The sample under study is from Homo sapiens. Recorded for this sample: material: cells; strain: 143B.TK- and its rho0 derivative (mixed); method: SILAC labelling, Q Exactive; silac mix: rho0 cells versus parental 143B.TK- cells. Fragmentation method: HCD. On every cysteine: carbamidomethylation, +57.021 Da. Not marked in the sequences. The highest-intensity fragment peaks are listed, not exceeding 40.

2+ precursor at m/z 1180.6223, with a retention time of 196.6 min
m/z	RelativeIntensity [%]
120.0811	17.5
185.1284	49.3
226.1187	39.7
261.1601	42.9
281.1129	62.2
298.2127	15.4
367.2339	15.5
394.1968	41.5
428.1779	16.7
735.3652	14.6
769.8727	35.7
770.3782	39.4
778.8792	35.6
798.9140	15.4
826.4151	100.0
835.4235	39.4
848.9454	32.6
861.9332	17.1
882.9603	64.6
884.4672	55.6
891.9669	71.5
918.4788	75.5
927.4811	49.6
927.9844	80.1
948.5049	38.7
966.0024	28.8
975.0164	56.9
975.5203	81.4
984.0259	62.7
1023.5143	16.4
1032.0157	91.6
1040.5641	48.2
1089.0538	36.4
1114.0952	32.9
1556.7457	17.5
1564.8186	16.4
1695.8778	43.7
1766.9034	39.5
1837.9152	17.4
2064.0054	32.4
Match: LALPQSDASLLSRDEVASLLFD [99%]
Chemical formula: C104H170N26O36
Calculated monoisotopic mass: 2359.2271 Da
Error: +1.2 ppm
Explained intensity: 57%
Backbone bonds with an ion: 10 of 21
From protein: HEAT repeat-containing protein 1 (HEATR1, Q9H583)
Position in protein: 11-32
Protein's organism: Homo sapiens
Precursor neutral mass: 2359.230 Da
Stretches of unproven order: L1-A2, P4-Q5, S6-A8, S9-E15, A17-S18
Ion assignments: 1032.0157 y19²⁺, 975.5203 b19-H2O²⁺ 13C, 927.9844 b18²⁺ 13C, 918.4788 b18-H2O²⁺, 984.0259 b19²⁺, 281.1129 y2, 975.0164 b19-H2O²⁺, 927.4811 b18²⁺, 185.1284 b2, 1040.5641 b20²⁺, 1695.8778 b16, 261.1601 internal LF, 394.1968 y3, 226.1187 internal PQ, 1114.0952 b21²⁺, 120.0811 immonium F, 1837.9152 y17, 428.1779 internal PQSD, 1564.8186 y14, 798.9140 b15²⁺, 298.2127 b3